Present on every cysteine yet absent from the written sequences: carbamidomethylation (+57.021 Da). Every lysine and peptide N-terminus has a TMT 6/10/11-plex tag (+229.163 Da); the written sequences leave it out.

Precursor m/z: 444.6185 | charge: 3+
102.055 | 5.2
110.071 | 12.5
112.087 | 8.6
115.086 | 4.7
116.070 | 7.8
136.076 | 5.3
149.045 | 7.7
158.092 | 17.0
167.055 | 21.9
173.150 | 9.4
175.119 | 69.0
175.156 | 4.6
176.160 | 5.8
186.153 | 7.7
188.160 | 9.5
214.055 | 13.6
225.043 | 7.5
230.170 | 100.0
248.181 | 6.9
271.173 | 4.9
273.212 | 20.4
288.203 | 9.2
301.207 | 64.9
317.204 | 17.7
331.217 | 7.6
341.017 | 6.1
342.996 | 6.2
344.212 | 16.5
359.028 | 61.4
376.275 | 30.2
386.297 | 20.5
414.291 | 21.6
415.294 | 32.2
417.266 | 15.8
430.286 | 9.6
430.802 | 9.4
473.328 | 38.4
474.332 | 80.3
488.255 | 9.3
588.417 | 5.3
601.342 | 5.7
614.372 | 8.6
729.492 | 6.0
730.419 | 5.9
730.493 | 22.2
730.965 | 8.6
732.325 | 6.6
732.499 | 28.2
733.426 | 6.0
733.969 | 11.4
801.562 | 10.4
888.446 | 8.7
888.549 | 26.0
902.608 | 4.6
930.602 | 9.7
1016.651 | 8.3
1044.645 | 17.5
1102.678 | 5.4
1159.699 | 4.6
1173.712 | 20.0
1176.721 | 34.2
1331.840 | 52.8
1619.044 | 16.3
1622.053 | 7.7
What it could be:
  TLKENLR, probability 90%
Modified residues: only the fixed ones
Precursor mass error: -0.1 ppm
Ions assigned:
y(1) 175.119
y(2) 288.203
y(5) 888.549
b(1) 331.217
b(3) 801.562
b(4) 930.602
b(5) 1044.645
y(1)-17 158.092
y(2)-17 271.173
a(4) 902.608
a(5) 1016.651
parent 1331.840
imm(E) 102.055
imm(R-17) 112.087
whole tag 230.170

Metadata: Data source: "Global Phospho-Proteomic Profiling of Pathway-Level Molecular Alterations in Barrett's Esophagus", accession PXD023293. Taxon: Homo sapiens. Experimental condition: material: esophageal biopsy; multiplexed: Barrett's esophagus, paired adjacent normal and non-Barrett's control biopsies. Proteolytic enzyme: trypsin. These spectra were measured on Q Exactive HF-X. These are deconvoluted peaks, so an ion of higher charge, the precursor included, can appear at its 1+ m/z.